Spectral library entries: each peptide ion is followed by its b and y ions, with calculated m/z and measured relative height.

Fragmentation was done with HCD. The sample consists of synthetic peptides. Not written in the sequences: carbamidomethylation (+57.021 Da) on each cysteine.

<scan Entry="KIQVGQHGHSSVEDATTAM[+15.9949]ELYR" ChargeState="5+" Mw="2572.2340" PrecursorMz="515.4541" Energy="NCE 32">
<masses>175.119 242.186 329.182 338.182 358.193 364.176 370.245 387.204 399.694 450.218 451.266 463.241 493.270 501.583 525.262 526.335 536.786 558.945 580.302 580.309 629.836 694.357 727.344 751.871 787.390 798.381 800.381 899.429</masses>
<heights>28 3 4 45 3 17 5 8 3 5 42 14 11 77 13 3 8 8 100 100 22 23 50 61 35 18 5 7</heights>
<assignment>"y1" "b2" "b9(3+)" "y2" "b10(3+)" "y5(2+)" "b3" "b11(3+)" "y6(2+)" "y7(2+)" "y3" "b13(3+)" "b9(2+)" "b14(3+)" "b15(3+)" "b5" "b10(2+)" "b16(3+)" "b11(2+)" "y4" "b12(2+)" "b13(2+)" "y5" "b14(2+)" "b15(2+)" "y6" "b22(3+)" "y7"</assignment>
</scan>

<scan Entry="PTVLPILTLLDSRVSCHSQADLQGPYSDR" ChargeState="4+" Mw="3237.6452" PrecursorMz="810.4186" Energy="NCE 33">
<masses>175.119 199.108 298.176 319.151 377.178 411.260 540.241 637.294 694.315 822.374 935.458 943.471 988.456 1031.972 1050.485 1089.485 1121.522 1146.027 1202.569 1249.581 1253.093 1309.635 1336.613 1366.177 1414.703</masses>
<heights>75 82 100 5 10 23 7 16 42 16 35 10 6 31 15 13 17 16 16 7 28 26 9 8 10</heights>
<assignment>"y1" "b2" "b3" "y5(2+)" "y3" "b4" "y4" "y5" "y6" "y7" "y8" "y25(3+)" "y17(2+)" "y18(2+)" "y9" "y19(2+)" "y10" "y20(2+)" "y21(2+)" "y11" "y22(2+)" "y23(2+)" "y12" "y24(2+)" "y25(2+)"</assignment>
</scan>

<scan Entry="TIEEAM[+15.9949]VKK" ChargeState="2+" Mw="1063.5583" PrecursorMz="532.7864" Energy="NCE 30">
<masses>147.113 215.139 275.208 344.182 374.276 425.721 473.224 482.263 521.312 592.349 691.297 721.391 790.365 850.434 963.518</masses>
<heights>20 85 8 7 2 8 1 7 2 13 1 20 3 100 1</heights>
<assignment>"y1" "b2" "y2" "b3" "y3" "y7(2+)" "b4" "y8(2+)" "y4" "y5" "b6" "y6" "b7" "y7" "y8"</assignment>
</scan>

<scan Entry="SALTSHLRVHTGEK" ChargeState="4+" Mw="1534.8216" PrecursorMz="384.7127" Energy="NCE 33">
<masses>147.113 159.076 276.155 276.156 286.145 333.177 359.537 388.548 413.730 422.230 434.225 459.925 470.272 538.802 571.283 582.318 602.333 632.841 670.352 689.383 826.453 939.537 1076.596</masses>
<heights>39 43 6 6 9 21 19 15 4 18 35 4 20 41 10 64 4 100 5 4 8 13 3</heights>
<assignment>"y1" "b2" "y2" "y7(3+)" "y5(2+)" "y3" "y9(3+)" "y10(3+)" "y7(2+)" "y11(3+)" "y4" "y12(3+)" "y8(2+)" "y9(2+)" "y5" "y10(2+)" "b11(2+)" "y11(2+)" "y6" "y12(2+)" "y7" "y8" "y9"</assignment>
</scan>

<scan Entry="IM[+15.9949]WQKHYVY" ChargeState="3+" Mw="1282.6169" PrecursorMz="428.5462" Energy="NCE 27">
<masses>182.081 261.127 281.150 419.216 420.713 444.213 447.206 502.245 512.256 551.779 575.265 581.272 585.774 703.360 837.425 840.419 1003.482 1023.505</masses>
<heights>100 22 15 1 29 2 2 47 28 17 3 4 57 2 5 5 2 1</heights>
<assignment>"y1" "b2" "y2" "y6(2+)" "b6(2+)" "y3" "b3" "b7(2+)" "y7(2+)" "b8(2+)" "b4" "y4" "y8(2+)" "b5" "y6" "b6" "b7" "y7"</assignment>
</scan>

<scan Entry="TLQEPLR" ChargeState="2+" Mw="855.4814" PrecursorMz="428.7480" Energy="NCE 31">
<masses>175.119 215.139 288.203 343.198 378.224 385.256 472.240 514.298 642.357 755.441</masses>
<heights>18 23 3 6 3 40 3 28 100 5</heights>
<assignment>"y1" "b2" "y2" "b3" "y6(2+)" "y3" "b4" "y4" "y5" "y6"</assignment>
</scan>

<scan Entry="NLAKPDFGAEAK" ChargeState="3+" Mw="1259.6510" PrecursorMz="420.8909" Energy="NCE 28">
<masses>147.113 218.150 228.134 347.193 417.703 418.230 475.251 481.751 517.269 573.811 622.320 737.346 834.399</masses>
<heights>55 29 14 11 43 12 48 21 38 18 24 9 100</heights>
<assignment>"y1" "y2" "b2" "y3" "y8(2+)" "y4" "y5" "y9(2+)" "y10(2+)" "y11(2+)" "y6" "y7" "y8"</assignment>
</scan>

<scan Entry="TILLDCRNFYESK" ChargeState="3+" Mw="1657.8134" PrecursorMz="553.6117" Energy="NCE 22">
<masses>147.113 215.139 234.145 328.223 363.187 441.307 472.235 526.251 552.251 609.764 666.306 722.848 779.390</masses>
<heights>1 20 3 3 1 1 1 1 7 6 17 100 2</heights>
<assignment>"y1" "b2" "y2" "b3" "y3" "b4" "y7(2+)" "y4" "y8(2+)" "y9(2+)" "y10(2+)" "y11(2+)" "y12(2+)"</assignment>
</scan>

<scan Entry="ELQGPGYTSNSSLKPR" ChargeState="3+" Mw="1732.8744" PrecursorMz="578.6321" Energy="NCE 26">
<masses>175.119 243.134 272.172 444.749 495.272 576.804 605.315 653.841 682.352 745.352 746.381 989.537</masses>
<heights>2 12 9 3 25 12 16 58 100 3 22 11</heights>
<assignment>"y1" "b2" "y2" "y8(2+)" "y9(2+)" "y10(2+)" "y11(2+)" "y12(2+)" "y13(2+)" "b7" "y14(2+)" "y9"</assignment>
</scan>

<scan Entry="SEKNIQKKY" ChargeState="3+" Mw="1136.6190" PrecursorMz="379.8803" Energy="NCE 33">
<masses>182.081 217.082 310.176 345.177 397.232 438.271 459.220 461.279 525.801 566.330 572.304 679.414 793.457</masses>
<heights>65 32 97 23 8 49 100 46 10 21 24 14 27</heights>
<assignment>"y1" "b2" "y2" "b3" "y6(2+)" "y3" "b4" "y7(2+)" "y8(2+)" "y4" "b5" "y5" "y6"</assignment>
</scan>

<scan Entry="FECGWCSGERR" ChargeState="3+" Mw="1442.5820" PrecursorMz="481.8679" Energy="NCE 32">
<masses>166.114 175.119 277.118 302.662 331.220 382.677 437.149 475.717 504.227 584.243 604.316 648.764 764.347</masses>
<heights>1 12 10 3 6 9 1 6 33 100 1 44 1</heights>
<assignment>"y2(2+)" "y1" "b2" "y5(2+)" "y2" "y6(2+)" "b3" "y7(2+)" "y8(2+)" "y9(2+)" "y5" "y10(2+)" "y6"</assignment>
</scan>